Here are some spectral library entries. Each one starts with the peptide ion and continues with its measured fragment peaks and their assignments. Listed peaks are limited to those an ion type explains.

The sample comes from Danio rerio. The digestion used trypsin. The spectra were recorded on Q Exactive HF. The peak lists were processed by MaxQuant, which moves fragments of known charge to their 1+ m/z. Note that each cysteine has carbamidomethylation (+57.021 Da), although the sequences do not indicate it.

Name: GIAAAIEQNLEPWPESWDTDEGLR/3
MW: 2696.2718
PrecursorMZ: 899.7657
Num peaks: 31
199.109 7 internal EP-CO
227.103 9 internal EP
228.135 3 internal NL
242.151 5 b3
243.109 3 internal QN
256.145 11 internal PW-CO
274.121 2 internal SW
284.141 18 internal PW
288.203 2 y2
313.186 3 b4
314.135 4 internal PES
345.225 4 y3
357.178 2 internal NLE
384.227 6 b5
474.269 7 y4
485.235 4 internal IEQN
497.308 3 b6
589.297 4 y5
626.345 4 b7
690.345 11 y6
794.367 3 y13++
805.370 17 y7
851.426 3 b9-NH3
981.529 3 b10
991.440 8 y8
1078.481 32 y9
1093.551 2 b11-NH3
1207.527 10 y10
1286.574 2 y11-H2O
1304.575 100 y11
1587.700 10 y13
Confidence: firm

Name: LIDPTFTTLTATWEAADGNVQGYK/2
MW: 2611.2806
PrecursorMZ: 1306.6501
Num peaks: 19
342.206 16 b3
346.176 6 internal PTF
367.200 21 y3
447.225 9 internal PTFT
495.256 9 y4
687.370 7 b6
765.392 52 y7
880.418 17 y8
889.458 16 b8
951.453 25 y9
1022.499 52 y10
1151.548 77 y11
1337.623 55 y12
1438.685 47 y13
1509.692 60 y14
1610.751 100 y15
1723.830 21 y16
1824.880 15 y17
1925.937 33 y18
Confidence: firm

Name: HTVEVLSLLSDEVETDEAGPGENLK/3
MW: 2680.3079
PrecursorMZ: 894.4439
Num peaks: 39
201.124 10 internal TV
217.082 5 internal TD
229.119 7 internal VE
239.115 6 b2
245.078 13 internal DE
332.110 11 internal SDE
346.125 5 internal ETD
374.241 17 y3
374.704 5 b7-H2O++
398.168 5 internal PGEN
445.194 6 internal LSDE
467.229 7 b4
503.285 5 y4
511.251 4 internal PGENL
566.295 17 b5
657.358 50 y6
661.365 4 b6-H2O
679.379 31 b6
697.354 6 y7-NH3
714.379 100 y7
748.402 27 b7-H2O
766.411 25 b7
768.389 5 y8-NH3
785.416 42 y8
861.486 57 b8-H2O
879.498 51 b8
914.458 22 y9
992.581 65 b9
1029.486 33 y10
1079.613 14 b10
1130.531 51 y11
1194.634 16 b11
1241.565 17 y12-H2O
1259.574 51 y12
1305.668 5 b12-H2O
1323.682 50 b12
1358.641 15 y13
1422.751 18 b13
1689.733 8 y16
Confidence: firm

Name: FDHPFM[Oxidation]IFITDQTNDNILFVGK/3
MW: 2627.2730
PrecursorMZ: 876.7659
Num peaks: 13
186.124 24 y2-H2O
187.107 12 y2-NH3
204.135 100 y2
303.203 29 y3
400.160 17 b3
450.272 56 y4
563.354 35 y5
791.319 12 b6
904.409 70 b7
1019.542 29 y9
1051.463 53 b8
1120.589 35 y10
1164.541 48 b9
Confidence: firm